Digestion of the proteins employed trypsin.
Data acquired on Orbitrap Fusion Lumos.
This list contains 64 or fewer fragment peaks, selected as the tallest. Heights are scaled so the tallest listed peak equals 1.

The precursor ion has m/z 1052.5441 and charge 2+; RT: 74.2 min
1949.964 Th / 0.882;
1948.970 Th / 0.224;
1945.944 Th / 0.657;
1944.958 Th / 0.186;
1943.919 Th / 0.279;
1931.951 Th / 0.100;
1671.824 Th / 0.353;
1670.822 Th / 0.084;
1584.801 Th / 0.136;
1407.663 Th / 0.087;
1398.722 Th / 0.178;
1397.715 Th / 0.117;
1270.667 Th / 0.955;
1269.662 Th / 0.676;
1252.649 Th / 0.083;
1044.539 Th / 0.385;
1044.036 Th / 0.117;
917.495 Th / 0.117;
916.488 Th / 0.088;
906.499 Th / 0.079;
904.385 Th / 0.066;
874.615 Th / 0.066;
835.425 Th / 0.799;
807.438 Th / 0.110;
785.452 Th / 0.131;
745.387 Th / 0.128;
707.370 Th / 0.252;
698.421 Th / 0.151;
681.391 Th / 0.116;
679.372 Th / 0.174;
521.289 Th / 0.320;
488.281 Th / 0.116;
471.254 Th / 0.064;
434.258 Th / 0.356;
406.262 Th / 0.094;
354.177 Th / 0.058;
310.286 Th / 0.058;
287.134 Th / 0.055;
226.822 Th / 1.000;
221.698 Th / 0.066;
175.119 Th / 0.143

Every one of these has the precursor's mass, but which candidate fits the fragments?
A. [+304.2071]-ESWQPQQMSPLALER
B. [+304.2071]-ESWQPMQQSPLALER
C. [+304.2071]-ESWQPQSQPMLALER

A.

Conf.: secure
Annotated peaks:
mz,ion
1270.667,y11 isotope
835.425,b4
1269.662,y11
1044.539,y9
434.258,b1
521.289,b2
707.370,b3
1398.722,y12 isotope
679.372,a3
698.421,y6
175.119,y1
785.452,y7
1044.036,precursor-NH3 2+
1397.715,y12
681.391,y6-NH3
488.281,y4
406.262,a1
916.488,y8
1670.822,y14
1252.649,y11-NH3
471.254,y4-NH3
354.177,internal QPQ
287.134,y2-NH3